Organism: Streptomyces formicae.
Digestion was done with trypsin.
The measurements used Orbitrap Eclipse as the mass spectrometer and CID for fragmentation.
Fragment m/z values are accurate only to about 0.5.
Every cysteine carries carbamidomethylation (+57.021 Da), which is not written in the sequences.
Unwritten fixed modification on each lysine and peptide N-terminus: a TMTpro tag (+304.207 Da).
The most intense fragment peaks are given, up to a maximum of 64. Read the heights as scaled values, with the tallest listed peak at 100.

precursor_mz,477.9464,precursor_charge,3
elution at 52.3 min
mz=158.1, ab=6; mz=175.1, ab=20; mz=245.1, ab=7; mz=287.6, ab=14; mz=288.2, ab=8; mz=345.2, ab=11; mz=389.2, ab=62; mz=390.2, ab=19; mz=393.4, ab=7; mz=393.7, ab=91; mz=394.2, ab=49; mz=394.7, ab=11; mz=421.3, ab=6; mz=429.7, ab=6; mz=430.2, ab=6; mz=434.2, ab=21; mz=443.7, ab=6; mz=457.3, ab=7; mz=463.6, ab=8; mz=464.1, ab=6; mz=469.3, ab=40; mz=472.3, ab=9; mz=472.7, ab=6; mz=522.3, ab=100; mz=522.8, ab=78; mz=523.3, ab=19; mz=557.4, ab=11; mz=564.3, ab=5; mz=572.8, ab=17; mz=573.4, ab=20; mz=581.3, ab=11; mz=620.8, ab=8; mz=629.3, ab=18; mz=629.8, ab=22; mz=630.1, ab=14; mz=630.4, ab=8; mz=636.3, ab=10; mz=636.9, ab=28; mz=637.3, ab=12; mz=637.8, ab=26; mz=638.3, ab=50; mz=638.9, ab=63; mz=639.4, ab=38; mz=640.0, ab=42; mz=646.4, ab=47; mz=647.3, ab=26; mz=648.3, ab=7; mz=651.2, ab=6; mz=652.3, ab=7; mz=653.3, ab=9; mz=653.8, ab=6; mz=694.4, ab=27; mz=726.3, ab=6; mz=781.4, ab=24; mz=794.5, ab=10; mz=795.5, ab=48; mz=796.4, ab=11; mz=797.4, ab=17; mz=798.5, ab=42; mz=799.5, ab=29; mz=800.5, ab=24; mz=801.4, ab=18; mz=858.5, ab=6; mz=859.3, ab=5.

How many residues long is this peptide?
10 residues in total.

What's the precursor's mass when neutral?
1430.817 Da, found by subtracting 1.00728 from the m/z and multiplying the difference by 3.

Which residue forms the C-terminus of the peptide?
The residue is arginine (R).

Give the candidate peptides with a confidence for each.
LRPDAADTLR (95%)

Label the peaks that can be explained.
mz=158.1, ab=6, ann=y1-NH3; mz=175.1, ab=20, ann=y1; mz=245.1, ab=7, ann=?; mz=287.6, ab=14, ann=b2(2+); mz=288.2, ab=8, ann=y2 or y5(2+); mz=345.2, ab=11, ann=?; mz=389.2, ab=62, ann=y3; mz=390.2, ab=19, ann=?; mz=393.4, ab=7, ann=?; mz=393.7, ab=91, ann=b4(2+); mz=394.2, ab=49, ann=?; mz=394.7, ab=11, ann=?; mz=421.3, ab=6, ann=?; mz=429.7, ab=6, ann=?; mz=430.2, ab=6, ann=?; mz=434.2, ab=21, ann=?; mz=443.7, ab=6, ann=?; mz=457.3, ab=7, ann=?; mz=463.6, ab=8, ann=?; mz=464.1, ab=6, ann=?; mz=469.3, ab=40, ann=?; mz=472.3, ab=9, ann=precursor-H2O(3+); mz=472.7, ab=6, ann=?; mz=522.3, ab=100, ann=b7(2+); mz=522.8, ab=78, ann=?; mz=523.3, ab=19, ann=?; mz=557.4, ab=11, ann=b2-NH3; mz=564.3, ab=5, ann=?; mz=572.8, ab=17, ann=b8(2+); mz=573.4, ab=20, ann=?; mz=581.3, ab=11, ann=?; mz=620.8, ab=8, ann=?; mz=629.3, ab=18, ann=?; mz=629.8, ab=22, ann=b9(2+); mz=630.1, ab=14, ann=?; mz=630.4, ab=8, ann=?; mz=636.3, ab=10, ann=?; mz=636.9, ab=28, ann=?; mz=637.3, ab=12, ann=?; mz=637.8, ab=26, ann=?; mz=638.3, ab=50, ann=?; mz=638.9, ab=63, ann=?; mz=639.4, ab=38, ann=?; mz=640.0, ab=42, ann=?; mz=646.4, ab=47, ann=y6; mz=647.3, ab=26, ann=y6 iso1; mz=648.3, ab=7, ann=?; mz=651.2, ab=6, ann=?; mz=652.3, ab=7, ann=?; mz=653.3, ab=9, ann=b3-H2O; mz=653.8, ab=6, ann=?; mz=694.4, ab=27, ann=?; mz=726.3, ab=6, ann=?; mz=781.4, ab=24, ann=?; mz=794.5, ab=10, ann=?; mz=795.5, ab=48, ann=?; mz=796.4, ab=11, ann=?; mz=797.4, ab=17, ann=?; mz=798.5, ab=42, ann=?; mz=799.5, ab=29, ann=?; mz=800.5, ab=24, ann=?; mz=801.4, ab=18, ann=?; mz=858.5, ab=6, ann=y8; mz=859.3, ab=5, ann=?.

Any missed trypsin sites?
It has none.

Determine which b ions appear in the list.
b2, b4, b7, b8 and b9.

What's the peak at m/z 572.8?
The peak at m/z 572.8 belongs to b8(2+), i.e. the first 8 residues (LRPDAADT), charge 2+.

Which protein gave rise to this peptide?
HAD-IC family P-type ATPase (J4032_34220, A0ABY3WT71), residues 479 to 488; number of other genes with the same peptide: 1.